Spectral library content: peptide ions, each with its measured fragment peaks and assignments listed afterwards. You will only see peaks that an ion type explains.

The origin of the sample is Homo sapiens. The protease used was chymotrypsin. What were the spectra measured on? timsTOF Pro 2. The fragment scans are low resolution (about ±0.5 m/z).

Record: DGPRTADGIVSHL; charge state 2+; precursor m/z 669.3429
1070.51 (24%) <b11 M+1>
1069.51 (33%) <b11>
1068.56 (6%) <y10>
983.49 (11%) <b10 M+1>
982.49 (22%) <b10>
954.49 (9%) <a10>
884.44 (8%) <b9 M+1>
883.43 (14%) <b9>
740.41 (9%) <y7>
714.33 (7%) <b7 M+1>
713.33 (20%) <b7>
660.37 (17%) <precursor-18^2>
625.38 (15%) <y6>
611.85 (100%) <y12^2>
603.82 (26%) <b12^2>
455.30 (4%) <y4>
426.25 (5%) <b4>
357.23 (5%) <y3 M+1>
356.23 (18%) <y3>
269.20 (17%) <y2>
Confidence: 0.99